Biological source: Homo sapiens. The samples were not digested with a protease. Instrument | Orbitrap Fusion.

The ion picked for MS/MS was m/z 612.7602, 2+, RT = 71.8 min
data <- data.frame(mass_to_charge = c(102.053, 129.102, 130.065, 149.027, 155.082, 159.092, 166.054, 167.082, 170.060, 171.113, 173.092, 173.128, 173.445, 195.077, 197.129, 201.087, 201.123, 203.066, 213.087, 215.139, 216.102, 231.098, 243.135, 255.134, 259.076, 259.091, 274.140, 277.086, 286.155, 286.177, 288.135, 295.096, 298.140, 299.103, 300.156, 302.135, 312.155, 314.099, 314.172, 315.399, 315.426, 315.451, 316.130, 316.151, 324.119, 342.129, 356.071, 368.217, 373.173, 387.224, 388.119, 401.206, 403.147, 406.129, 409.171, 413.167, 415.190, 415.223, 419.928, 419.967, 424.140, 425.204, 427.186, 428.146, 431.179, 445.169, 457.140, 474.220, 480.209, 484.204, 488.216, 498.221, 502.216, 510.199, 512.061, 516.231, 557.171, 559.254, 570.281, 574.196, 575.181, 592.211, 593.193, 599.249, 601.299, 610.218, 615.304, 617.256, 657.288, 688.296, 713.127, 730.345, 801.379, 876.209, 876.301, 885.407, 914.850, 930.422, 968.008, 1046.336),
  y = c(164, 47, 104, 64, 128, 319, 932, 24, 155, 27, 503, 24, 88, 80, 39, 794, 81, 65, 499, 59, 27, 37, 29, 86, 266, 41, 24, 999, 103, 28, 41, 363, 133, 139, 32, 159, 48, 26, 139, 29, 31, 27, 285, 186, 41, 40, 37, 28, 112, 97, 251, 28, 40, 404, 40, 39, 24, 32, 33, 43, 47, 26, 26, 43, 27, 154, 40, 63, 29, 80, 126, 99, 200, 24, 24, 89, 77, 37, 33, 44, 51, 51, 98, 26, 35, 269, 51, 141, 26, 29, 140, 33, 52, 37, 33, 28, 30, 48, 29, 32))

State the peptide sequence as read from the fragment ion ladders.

The precursor, m/z 612.7602 with charge state 2+, has neutral mass 1223.506 Da.

y-ion ladder, read starting at the C-terminus, from H2O plus a proton (19.018):
y1 166.054: +147.036 = M(+15.99)
y2 295.096: +129.042 = E
y3 424.140: +129.044 = E
y4 610.218: +186.078 = W
What is left from the last y ion to MH+: 614.30 = a stretch of undetermined residues

b fragments, read from the N-terminus, starting with one proton (1.007):
b2 201.087: +200.080 = a gap, perhaps A + E, or C + P
b3 314.172: +113.085 = L/I
b4 401.206: +87.034 = S
b5 516.231: +115.025 = D
b6 615.304: +99.073 = V
b7 801.379: +186.075 = W
b8 930.422: +129.043 = E
MH+ - H2O - last b ion: 276.08 = a gap, perhaps E + M(+15.99)

Together the steps give <200.080>LSDVWEEM(+15.99), with each open stretch written as its mass. Any L could be I.

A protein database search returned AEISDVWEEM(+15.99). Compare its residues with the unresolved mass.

AE accounts for the 200.080 gap (calc. 200.080).
Whole peptide: calculated 1223.502 Da, measured 1223.506.

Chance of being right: 99%
Peak labels: 277.086 y2-H2O, 166.054 y1, 201.087 b2, 173.092 a2, 406.129 y3-H2O, 295.096 y2, 159.092 imm W, 316.130 internal-WE, 610.218 y4, 316.151 internal-ISD, 302.135 internal-SDV, 314.172 b3, 298.140 internal-ISD-H2O, 488.216 internal-SDVW, 286.155 internal-VW, 498.221 b5-H2O, 516.231 b5, 201.123 internal-IS, 203.066 internal-SD, 215.139 internal-EI-CO, 801.379 b7, 592.211 y4-H2O, 615.304 b6, 930.422 b8, 424.140 y3, 288.135 internal-WE-CO, 259.091 internal-EE, 231.098 y2-CH4SO, 415.223 internal-ISDV, 243.135 internal-EI, 286.177 a3, 401.206 b4, 173.128 internal-IS-CO